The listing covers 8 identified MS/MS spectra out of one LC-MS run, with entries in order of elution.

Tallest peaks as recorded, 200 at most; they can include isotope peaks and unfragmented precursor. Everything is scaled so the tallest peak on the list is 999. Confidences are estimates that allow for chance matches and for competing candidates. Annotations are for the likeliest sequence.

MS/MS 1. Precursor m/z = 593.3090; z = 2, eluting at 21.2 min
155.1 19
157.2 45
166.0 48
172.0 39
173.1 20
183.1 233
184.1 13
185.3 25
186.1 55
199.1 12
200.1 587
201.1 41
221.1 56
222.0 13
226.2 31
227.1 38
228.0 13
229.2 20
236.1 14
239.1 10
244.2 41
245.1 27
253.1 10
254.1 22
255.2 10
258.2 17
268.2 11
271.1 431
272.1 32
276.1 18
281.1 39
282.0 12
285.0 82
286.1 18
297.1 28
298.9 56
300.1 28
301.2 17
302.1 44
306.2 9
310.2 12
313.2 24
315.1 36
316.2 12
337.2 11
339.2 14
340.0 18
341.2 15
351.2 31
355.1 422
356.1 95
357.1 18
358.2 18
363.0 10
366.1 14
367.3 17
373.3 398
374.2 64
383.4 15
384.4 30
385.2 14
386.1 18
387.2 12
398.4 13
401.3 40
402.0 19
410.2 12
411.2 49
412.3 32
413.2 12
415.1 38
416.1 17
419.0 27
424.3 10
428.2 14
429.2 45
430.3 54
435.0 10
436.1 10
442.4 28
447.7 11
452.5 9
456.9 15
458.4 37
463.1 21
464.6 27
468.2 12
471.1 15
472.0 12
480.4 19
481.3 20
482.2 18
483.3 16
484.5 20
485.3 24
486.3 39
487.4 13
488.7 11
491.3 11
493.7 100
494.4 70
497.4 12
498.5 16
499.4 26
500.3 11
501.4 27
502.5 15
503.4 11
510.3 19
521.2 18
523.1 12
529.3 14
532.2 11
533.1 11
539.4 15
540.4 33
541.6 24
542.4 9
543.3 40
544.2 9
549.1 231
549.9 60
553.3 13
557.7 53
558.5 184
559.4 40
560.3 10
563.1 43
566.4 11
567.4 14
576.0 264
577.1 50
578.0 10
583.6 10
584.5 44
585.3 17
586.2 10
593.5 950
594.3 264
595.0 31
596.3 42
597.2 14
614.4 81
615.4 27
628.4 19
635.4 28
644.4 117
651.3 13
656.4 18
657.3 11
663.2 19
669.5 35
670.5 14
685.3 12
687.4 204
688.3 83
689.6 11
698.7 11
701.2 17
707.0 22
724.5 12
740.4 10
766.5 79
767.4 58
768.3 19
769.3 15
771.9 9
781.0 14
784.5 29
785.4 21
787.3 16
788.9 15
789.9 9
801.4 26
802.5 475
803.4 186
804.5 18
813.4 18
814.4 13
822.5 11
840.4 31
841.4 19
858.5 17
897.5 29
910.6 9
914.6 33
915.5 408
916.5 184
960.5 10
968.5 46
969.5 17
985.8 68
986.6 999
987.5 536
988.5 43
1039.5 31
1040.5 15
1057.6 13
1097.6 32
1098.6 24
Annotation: 986.6 -> y9, 200.1 -> b2, 987.5 -> y9 13C, 802.5 -> y7, 271.1 -> b3, 915.5 -> y8, 373.3 -> y3, 183.1 -> b2-NH3, 549.1 -> y10-H2O(2+), 687.4 -> y6, 803.4 -> y7 13C, 916.5 -> y8 13C, 558.5 -> y5, 493.7 -> y9(2+), 688.3 -> y6 13C, 374.2 -> y3 13C, 968.5 -> y9-H2O, 559.4 -> y5 13C, 669.5 -> y6-H2O, 540.4 -> y5-H2O, 1097.6 -> y10-NH3, 1039.5 -> b10, 384.4 -> b4, 784.5 -> y7-H2O, 897.5 -> y8-H2O, 501.4 -> y4, 499.4 -> b5, 1098.6 -> y10-NH3 13C, 481.3 -> b5-H2O, 969.5 -> y9-H2O 13C, 1040.5 -> b10 13C, 670.5 -> y6-H2O 13C, 500.3 -> b5 13C
Possible sequences:
1. AQALN[+0.9840]EGKPEK | 99%
Chemical formula: C50H84N14O19
Theoretical neutral mass: 1184.6037 Da
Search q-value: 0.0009
Order not shown by the fragments: A1-Q2, P9-E10

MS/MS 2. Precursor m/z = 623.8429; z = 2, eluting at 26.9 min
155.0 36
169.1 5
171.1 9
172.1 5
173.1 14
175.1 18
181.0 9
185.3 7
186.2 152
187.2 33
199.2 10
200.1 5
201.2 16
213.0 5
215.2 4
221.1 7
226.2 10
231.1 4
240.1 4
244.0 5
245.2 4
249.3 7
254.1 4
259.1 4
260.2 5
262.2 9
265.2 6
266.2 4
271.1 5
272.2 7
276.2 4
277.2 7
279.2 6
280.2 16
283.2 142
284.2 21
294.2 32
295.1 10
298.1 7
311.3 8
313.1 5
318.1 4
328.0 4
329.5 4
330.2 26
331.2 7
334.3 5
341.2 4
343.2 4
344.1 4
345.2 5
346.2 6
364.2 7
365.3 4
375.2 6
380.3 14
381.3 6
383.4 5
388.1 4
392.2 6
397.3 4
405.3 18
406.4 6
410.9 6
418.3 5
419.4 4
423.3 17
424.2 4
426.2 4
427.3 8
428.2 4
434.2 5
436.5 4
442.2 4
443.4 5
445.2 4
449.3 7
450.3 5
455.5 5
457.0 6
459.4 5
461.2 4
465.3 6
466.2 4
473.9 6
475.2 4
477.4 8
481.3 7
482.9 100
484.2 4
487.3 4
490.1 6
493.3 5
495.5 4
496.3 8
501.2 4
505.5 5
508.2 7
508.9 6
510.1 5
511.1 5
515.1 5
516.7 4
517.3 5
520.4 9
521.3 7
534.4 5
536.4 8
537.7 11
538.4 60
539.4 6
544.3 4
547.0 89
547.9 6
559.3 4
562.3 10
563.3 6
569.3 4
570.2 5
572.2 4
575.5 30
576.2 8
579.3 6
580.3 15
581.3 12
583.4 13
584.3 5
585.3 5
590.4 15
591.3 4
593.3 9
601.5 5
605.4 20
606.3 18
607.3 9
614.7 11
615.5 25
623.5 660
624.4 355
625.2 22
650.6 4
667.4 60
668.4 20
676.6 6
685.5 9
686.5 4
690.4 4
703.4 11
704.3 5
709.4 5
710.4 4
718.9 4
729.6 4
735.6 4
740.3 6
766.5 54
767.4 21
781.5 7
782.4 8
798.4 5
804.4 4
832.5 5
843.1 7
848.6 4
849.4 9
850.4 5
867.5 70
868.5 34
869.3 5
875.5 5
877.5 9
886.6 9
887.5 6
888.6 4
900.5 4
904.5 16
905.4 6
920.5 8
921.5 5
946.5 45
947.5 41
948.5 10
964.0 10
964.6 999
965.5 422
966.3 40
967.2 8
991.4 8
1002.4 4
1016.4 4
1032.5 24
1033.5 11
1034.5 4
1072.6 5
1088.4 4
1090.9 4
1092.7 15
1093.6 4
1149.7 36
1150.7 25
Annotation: 964.6 -> y8, 965.5 -> y8 13C, 283.2 -> b3, 482.9 -> y8(2+), 547.0 -> y9(2+), 867.5 -> y7, 538.4 -> y4, 667.4 -> y5, 766.5 -> y6, 946.5 -> y8-H2O, 1149.7 -> y10, 868.5 -> y7 13C, 575.5 -> y10(2+), 1150.7 -> y10 13C, 767.4 -> y6 13C, 668.4 -> y5 13C, 539.4 -> y4 13C
Possible sequences:
1. PGKPTVEYLSR | 99%
Chemical formula: C56H91N15O17
Theoretical neutral mass: 1245.6717 Da
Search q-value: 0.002
Order not shown by the fragments: Y8-R11

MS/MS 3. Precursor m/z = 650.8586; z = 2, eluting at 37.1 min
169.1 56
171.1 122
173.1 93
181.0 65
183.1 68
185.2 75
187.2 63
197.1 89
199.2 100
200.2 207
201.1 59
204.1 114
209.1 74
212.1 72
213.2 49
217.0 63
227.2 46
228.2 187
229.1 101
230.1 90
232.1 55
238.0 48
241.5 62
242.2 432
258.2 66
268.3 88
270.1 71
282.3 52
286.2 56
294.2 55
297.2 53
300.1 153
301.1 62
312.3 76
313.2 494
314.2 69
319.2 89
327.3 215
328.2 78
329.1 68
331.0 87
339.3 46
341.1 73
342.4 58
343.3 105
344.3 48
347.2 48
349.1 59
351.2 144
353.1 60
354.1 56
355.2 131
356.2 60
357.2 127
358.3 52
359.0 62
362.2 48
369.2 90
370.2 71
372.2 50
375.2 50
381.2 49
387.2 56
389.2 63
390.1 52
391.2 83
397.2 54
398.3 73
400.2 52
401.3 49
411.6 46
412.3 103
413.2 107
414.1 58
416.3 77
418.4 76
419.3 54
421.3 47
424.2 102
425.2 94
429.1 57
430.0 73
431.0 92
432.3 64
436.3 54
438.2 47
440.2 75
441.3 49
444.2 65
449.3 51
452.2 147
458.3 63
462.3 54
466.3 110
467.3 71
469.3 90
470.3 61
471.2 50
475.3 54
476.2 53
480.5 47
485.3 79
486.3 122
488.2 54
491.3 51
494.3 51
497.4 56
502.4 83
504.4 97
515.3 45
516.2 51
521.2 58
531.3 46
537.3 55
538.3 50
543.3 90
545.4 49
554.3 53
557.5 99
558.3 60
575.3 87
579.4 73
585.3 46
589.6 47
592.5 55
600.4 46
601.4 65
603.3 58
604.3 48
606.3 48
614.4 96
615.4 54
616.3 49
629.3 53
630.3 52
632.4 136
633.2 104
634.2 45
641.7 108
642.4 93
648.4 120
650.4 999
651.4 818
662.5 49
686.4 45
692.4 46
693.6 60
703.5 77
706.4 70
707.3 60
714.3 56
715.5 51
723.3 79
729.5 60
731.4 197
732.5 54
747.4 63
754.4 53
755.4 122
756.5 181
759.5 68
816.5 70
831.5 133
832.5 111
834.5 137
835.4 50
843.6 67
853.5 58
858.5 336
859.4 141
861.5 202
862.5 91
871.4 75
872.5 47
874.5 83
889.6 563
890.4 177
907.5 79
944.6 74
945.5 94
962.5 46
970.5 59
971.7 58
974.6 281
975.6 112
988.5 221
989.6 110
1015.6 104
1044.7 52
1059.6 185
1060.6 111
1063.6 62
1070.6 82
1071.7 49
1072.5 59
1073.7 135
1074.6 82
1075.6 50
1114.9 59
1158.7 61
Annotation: 889.6 -> y9, 313.2 -> b3, 242.2 -> b2, 988.5 -> y10, 731.4 -> y7, 1059.6 -> y11, 756.5 -> b8, 890.4 -> y9 13C, 204.1 -> y2, 1060.6 -> y11 13C, 832.5 -> y8, 989.6 -> y10 13C, 412.3 -> b4, 469.3 -> b5, 319.2 -> y3, 432.3 -> y4, 1158.7 -> y12, 732.5 -> y7 13C, 545.4 -> y5
Possible sequences:
1. [+43.0058]-VVAVGTGEIIDGK | 85%
Chemical formula: C56H97N15O20
Theoretical neutral mass: 1299.7034 Da
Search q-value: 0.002
Order not shown by the fragments: G7-E8, G12-K13

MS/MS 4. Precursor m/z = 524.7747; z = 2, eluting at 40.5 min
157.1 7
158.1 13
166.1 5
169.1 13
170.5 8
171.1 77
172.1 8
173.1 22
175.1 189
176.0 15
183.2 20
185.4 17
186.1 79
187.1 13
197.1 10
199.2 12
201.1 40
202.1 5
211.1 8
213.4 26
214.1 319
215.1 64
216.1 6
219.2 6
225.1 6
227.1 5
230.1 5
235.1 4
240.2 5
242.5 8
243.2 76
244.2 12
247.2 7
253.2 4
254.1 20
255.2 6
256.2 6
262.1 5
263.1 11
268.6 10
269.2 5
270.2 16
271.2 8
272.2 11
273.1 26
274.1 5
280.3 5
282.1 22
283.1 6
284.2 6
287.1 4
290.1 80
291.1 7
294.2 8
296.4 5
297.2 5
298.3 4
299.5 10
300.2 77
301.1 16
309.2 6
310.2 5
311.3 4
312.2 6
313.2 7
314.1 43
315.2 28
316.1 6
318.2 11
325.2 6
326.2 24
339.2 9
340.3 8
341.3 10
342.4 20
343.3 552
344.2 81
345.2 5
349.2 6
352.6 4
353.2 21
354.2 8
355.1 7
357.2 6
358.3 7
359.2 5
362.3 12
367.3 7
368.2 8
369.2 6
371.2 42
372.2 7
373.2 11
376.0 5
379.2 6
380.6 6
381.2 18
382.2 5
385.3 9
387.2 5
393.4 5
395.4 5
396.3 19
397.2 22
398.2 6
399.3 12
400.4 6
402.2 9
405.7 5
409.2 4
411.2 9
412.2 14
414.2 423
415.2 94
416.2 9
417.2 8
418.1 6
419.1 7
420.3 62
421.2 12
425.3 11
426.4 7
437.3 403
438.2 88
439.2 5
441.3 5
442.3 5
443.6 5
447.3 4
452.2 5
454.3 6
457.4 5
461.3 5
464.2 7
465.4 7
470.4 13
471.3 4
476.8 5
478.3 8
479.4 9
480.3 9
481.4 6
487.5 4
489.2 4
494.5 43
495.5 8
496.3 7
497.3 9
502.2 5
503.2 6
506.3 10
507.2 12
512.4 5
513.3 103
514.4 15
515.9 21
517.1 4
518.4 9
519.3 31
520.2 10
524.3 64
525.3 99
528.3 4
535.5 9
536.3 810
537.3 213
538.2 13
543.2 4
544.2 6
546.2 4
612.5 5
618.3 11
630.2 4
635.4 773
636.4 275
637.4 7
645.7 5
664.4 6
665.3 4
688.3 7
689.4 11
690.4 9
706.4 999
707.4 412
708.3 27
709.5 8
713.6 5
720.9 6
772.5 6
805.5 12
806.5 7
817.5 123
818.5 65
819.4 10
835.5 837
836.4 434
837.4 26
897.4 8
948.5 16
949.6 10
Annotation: 706.4 -> y6, 835.5 -> y7, 536.3 -> y4, 635.4 -> y5, 343.3 -> b3, 836.4 -> y7 13C, 414.2 -> b4, 707.4 -> y6 13C, 437.3 -> y3, 214.1 -> b2, 636.4 -> y5 13C, 537.3 -> y4 13C, 175.1 -> y1, 817.5 -> y7-H2O, 513.3 -> b5, 415.2 -> b4 13C, 438.2 -> y3 13C, 290.1 -> y2, 186.1 -> a2, 420.3 -> y3-NH3, 519.3 -> y4-NH3, 273.1 -> y2-NH3, 326.2 -> b3-NH3, 397.2 -> b4-NH3, 515.9 -> prec-H2O(2+), 514.4 -> b5 13C, 421.2 -> y3-NH3 13C, 520.2 -> y4-NH3 13C, 398.2 -> b4-NH3 13C
Possible sequences:
1. [+43.0058]-GIEAVVFDR | 85%
Chemical formula: C46H73N13O15
Theoretical neutral mass: 1047.5349 Da
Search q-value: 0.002
Order not shown by the fragments: G1-I2

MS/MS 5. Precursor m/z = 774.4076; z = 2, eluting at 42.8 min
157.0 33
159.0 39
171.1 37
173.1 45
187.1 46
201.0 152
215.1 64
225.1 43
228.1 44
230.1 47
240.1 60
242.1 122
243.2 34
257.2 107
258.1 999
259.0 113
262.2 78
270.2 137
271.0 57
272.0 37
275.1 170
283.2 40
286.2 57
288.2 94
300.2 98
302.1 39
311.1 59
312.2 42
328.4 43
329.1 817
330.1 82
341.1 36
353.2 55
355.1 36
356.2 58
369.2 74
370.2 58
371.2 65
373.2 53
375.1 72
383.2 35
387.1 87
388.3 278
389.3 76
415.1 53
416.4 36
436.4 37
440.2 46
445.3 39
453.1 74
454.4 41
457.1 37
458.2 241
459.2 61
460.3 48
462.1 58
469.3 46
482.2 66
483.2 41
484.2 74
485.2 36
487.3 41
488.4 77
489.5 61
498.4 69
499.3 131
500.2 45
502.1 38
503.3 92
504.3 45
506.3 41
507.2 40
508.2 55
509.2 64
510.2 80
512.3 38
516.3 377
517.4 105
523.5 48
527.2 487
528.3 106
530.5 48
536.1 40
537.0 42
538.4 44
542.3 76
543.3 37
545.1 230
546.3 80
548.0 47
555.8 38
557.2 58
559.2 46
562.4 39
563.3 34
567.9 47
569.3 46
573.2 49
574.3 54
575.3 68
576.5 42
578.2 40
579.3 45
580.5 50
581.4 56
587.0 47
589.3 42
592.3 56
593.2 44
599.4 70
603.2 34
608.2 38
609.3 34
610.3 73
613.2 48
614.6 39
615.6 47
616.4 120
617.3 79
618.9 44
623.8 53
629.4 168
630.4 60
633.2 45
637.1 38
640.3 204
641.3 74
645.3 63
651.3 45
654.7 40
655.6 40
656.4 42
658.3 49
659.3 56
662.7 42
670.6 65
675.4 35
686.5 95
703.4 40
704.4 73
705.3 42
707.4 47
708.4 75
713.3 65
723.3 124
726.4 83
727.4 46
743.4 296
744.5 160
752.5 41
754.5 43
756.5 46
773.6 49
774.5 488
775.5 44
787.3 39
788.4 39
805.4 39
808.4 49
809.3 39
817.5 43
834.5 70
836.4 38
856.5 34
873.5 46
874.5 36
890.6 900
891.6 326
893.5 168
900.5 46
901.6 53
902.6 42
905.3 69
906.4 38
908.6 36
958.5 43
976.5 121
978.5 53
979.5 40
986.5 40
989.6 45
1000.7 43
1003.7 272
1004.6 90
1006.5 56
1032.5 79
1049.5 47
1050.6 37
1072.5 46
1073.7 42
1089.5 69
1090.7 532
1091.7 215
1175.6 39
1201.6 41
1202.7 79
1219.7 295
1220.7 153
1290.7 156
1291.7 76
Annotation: 258.1 -> b2, 890.6 -> y7, 329.1 -> b3, 1090.7 -> y9, 527.2 -> b5-H2O, 516.3 -> y4, 891.6 -> y7 13C, 743.4 -> y6, 1219.7 -> y10, 388.3 -> y3, 1003.7 -> y8, 458.2 -> b4, 545.1 -> b5, 1091.7 -> y9 13C, 640.3 -> b6-H2O, 275.1 -> y2, 629.4 -> y5, 744.5 -> y6 13C, 1290.7 -> y11, 1220.7 -> y10 13C, 499.3 -> y4-NH3, 257.2 -> y2-H2O, 528.3 -> b5-H2O 13C, 517.4 -> y4 13C, 686.5 -> y12-H2O(2+), 1004.6 -> y8 13C, 726.4 -> y6-NH3, 546.3 -> b5 13C, 1032.5 -> b9, 389.3 -> y3 13C, 1291.7 -> y11 13C, 641.3 -> b6-H2O 13C, 459.2 -> b4 13C, 240.1 -> b2-H2O, 630.4 -> y5 13C, 311.1 -> b3-H2O, 658.3 -> b6, 230.1 -> a2, 727.4 -> y6-NH3 13C, 440.2 -> b4-H2O, 500.2 -> y4-NH3 13C, 1201.6 -> y10-H2O, 159.0 -> b1, 805.4 -> b7
Possible sequences:
1. [+43.0058]-DVAESIFNIQLQK | 85%
Chemical formula: C68H110N18O23
Theoretical neutral mass: 1546.7991 Da
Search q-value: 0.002
Order not shown by the fragments: Q12-K13

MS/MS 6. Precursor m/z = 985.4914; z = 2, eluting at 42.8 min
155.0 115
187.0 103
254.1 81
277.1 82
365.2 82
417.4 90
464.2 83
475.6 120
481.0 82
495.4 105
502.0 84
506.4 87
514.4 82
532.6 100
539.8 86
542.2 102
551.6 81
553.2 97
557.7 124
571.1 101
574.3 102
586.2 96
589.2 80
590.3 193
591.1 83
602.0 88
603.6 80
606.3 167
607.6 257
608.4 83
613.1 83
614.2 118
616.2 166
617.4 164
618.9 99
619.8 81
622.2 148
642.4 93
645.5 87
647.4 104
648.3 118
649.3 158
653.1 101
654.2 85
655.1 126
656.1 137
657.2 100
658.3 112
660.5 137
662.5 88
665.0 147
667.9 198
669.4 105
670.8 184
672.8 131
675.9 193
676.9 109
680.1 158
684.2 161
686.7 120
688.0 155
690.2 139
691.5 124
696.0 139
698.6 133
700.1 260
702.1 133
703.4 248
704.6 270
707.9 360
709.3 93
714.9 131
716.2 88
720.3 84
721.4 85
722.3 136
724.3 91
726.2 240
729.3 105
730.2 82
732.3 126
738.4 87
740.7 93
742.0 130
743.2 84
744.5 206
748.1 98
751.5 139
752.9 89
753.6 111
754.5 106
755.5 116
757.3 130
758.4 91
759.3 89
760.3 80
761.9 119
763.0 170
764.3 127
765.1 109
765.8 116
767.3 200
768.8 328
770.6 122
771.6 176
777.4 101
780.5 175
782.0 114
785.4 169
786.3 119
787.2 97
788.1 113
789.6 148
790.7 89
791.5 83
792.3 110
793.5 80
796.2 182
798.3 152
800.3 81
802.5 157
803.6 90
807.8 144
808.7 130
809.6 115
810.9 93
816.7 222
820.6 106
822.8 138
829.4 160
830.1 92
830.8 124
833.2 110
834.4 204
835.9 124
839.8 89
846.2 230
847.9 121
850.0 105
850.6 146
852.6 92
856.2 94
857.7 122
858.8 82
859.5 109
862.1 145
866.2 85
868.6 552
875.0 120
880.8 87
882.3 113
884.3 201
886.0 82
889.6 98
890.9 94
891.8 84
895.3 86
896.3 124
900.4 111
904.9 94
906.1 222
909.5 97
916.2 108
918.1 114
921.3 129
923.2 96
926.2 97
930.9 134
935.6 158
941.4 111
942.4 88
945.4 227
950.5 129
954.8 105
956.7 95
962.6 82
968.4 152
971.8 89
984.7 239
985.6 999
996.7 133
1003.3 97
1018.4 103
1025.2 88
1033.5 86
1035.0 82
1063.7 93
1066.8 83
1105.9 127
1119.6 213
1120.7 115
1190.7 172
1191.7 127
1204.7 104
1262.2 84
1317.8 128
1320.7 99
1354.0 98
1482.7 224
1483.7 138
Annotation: 868.6 -> y16(2+), 703.4 -> y6, 1482.7 -> y13, 1119.6 -> y10, 590.3 -> y5, 780.5 -> b7, 1190.7 -> y11, 802.5 -> y7, 1483.7 -> y13 13C, 1191.7 -> y11 13C, 1120.7 -> y10 13C, 1018.4 -> y9, 803.6 -> y7 13C, 591.1 -> y5 13C
Possible sequences:
1. SFPGVYEATSEVIDQLSK | 85%
Chemical formula: C88H136N20O31
Theoretical neutral mass: 1968.9680 Da
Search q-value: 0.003
Order not shown by the fragments: S1-F2, P3-V5, Y6-E7, S10-E11, D14-K18

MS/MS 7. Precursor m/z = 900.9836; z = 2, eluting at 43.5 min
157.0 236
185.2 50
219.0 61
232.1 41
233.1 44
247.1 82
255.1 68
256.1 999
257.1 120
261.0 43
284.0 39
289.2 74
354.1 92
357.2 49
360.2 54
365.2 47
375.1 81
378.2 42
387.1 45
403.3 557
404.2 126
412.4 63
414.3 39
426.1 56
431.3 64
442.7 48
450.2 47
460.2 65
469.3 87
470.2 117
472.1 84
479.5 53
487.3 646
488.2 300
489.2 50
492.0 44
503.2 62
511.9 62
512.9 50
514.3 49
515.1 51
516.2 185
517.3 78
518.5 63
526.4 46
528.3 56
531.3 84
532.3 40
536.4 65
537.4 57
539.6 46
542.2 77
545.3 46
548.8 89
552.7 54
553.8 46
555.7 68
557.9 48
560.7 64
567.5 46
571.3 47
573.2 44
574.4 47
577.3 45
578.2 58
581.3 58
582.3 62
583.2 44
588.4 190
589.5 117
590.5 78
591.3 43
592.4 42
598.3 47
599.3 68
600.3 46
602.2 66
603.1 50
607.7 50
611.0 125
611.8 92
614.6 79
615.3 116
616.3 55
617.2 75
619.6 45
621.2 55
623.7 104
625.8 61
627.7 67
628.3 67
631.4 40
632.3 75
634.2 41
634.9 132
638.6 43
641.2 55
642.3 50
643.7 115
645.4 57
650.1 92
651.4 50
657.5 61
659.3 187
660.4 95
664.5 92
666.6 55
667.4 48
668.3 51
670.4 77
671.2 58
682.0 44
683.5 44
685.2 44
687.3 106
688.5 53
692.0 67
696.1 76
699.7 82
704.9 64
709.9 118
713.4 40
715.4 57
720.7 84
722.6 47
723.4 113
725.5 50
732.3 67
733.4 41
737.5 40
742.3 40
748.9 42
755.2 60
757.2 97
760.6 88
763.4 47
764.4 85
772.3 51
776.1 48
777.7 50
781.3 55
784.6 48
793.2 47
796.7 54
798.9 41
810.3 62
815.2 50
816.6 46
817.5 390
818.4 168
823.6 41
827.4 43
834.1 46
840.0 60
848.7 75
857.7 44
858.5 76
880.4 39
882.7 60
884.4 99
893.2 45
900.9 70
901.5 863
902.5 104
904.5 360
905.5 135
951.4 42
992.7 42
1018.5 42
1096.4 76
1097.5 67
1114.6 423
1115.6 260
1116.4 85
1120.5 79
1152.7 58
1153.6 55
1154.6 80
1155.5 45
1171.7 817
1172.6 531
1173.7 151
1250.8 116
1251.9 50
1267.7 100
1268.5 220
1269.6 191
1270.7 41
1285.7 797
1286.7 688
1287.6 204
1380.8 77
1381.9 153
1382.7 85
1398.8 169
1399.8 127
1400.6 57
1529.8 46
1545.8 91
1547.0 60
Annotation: 256.1 -> b2, 1171.7 -> y13, 1285.7 -> y14, 1286.7 -> y14 13C, 487.3 -> y5, 403.3 -> b3, 1172.6 -> y13 13C, 1114.6 -> y12, 817.5 -> y9, 904.5 -> y10, 1115.6 -> y12 13C, 588.4 -> y6, 659.3 -> y7, 516.2 -> b4, 1398.8 -> y15, 818.4 -> y9 13C, 905.5 -> y10 13C, 1399.8 -> y15 13C, 404.2 -> b3 13C, 470.2 -> y5-NH3, 687.3 -> b6, 1267.7 -> y14-H2O, 660.4 -> y7 13C, 1545.8 -> y16, 548.8 -> y12-H2O(2+), 469.3 -> y5-H2O, 375.1 -> a3, 1154.6 -> y13-NH3, 517.3 -> b4 13C, 670.4 -> b6-NH3, 289.2 -> y3, 1547.0 -> y16 13C, 688.5 -> b6 13C, 571.3 -> y6-NH3, 1155.5 -> y13-NH3 13C, 232.1 -> y2
Possible sequences:
1. [+43.0058]-IVFINGPLSGTATPTGGR | 85%
Chemical formula: C79H129N23O25
Theoretical neutral mass: 1799.9530 Da
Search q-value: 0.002
Order not shown by the fragments: I1-V2, P7-L8, G10-T11, P14-T15, G17-R18

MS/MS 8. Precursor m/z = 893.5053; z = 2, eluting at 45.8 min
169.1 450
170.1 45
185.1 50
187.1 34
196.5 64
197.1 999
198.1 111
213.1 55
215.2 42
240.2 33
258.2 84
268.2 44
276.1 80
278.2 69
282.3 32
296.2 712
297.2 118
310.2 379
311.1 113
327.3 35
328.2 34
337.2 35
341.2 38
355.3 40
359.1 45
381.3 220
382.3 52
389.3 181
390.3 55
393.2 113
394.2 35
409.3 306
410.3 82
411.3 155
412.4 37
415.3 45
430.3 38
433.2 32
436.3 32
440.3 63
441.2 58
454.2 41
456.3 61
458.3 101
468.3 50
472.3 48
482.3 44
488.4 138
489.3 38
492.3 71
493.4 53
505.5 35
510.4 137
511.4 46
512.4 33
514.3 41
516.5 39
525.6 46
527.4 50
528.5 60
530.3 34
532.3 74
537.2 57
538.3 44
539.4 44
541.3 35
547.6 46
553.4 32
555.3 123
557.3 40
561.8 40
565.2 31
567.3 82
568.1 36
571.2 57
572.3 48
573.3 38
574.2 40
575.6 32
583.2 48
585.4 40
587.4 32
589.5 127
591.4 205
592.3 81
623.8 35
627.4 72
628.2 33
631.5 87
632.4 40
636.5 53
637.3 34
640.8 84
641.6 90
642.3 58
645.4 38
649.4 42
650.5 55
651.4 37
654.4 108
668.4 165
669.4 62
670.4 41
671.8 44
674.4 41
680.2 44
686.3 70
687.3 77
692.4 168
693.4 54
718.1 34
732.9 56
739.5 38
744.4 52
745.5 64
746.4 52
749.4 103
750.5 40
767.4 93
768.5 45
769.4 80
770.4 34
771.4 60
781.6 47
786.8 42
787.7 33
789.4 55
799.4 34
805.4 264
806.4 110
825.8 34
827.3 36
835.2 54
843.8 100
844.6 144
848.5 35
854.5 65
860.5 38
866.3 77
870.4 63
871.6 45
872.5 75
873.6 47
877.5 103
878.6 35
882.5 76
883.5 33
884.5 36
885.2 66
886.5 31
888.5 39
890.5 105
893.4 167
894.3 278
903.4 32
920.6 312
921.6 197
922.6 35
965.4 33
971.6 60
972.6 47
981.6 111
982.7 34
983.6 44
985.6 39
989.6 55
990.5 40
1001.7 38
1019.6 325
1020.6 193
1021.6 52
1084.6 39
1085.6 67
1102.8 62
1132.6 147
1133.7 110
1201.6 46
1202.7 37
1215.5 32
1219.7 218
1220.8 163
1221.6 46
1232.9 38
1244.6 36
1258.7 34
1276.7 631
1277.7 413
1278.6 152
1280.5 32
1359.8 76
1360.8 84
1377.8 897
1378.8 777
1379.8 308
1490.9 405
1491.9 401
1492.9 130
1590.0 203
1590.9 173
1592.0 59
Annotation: 197.1 -> b2, 1377.8 -> y13, 1378.8 -> y13 13C, 296.2 -> b3, 1276.7 -> y12, 169.1 -> a2, 1277.7 -> y12 13C, 1490.9 -> y14, 1491.9 -> y14 13C, 1019.6 -> y9, 920.6 -> y8, 409.3 -> b4, 805.4 -> y7, 381.3 -> a4, 1219.7 -> y11, 591.4 -> y5, 1590.0 -> y15, 921.6 -> y8 13C, 1020.6 -> y9 13C, 389.3 -> y3, 1590.9 -> y15 13C, 692.4 -> y6, 1220.8 -> y11 13C, 1132.6 -> y10, 488.4 -> y4, 510.4 -> b5, 981.6 -> b10, 806.4 -> y7 13C, 1133.7 -> y10 13C, 654.4 -> b7, 767.4 -> b8, 1360.8 -> y13-NH3, 258.2 -> y2-H2O, 410.3 -> b4 13C, 567.3 -> b6 or y10(2+), 592.3 -> y5 13C, 276.1 -> y2, 1359.8 -> y13-H2O, 492.3 -> b5-H2O, 278.2 -> b3-H2O, 390.3 -> y3 13C, 693.4 -> y6 13C, 636.5 -> b7-H2O, 511.4 -> b5 13C, 768.5 -> b8 13C, 539.4 -> a6, 674.4 -> y6-H2O, 489.3 -> y4 13C, 982.7 -> b10 13C, 1258.7 -> y12-H2O
Possible sequences:
1. VPVITGSLVDLTCVLEK | 99%
Chemical formula: C80H140N18O25S
Theoretical neutral mass: 1784.9958 Da
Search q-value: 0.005
Order not shown by the fragments: V1-P2, E16-K17

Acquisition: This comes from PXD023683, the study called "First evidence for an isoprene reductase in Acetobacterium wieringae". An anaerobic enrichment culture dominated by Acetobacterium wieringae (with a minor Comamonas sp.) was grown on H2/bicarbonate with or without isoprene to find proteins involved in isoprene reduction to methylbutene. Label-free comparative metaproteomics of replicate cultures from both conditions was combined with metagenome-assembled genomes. Pooled cell aggregates bead-beaten, 30 kDa filter washed, FASP with DTT/iodoacetamide and trypsin; nanoLC C18 30 min gradient, Orbitrap Fusion Lumos positive ESI data-dependent acquisition, label-free. Recorded for this sample: organism: enrichment culture (Acetobacterium wieringae and Comamonas sp.); material: cells; medium: H2/bicarbonate minimal medium; treatment: isoprene; time: 10 days. Proteins were digested with trypsin. Instrument = Orbitrap Fusion Lumos; fragmentation = HCD. MS2 resolution: low (0.5 m/z tolerance).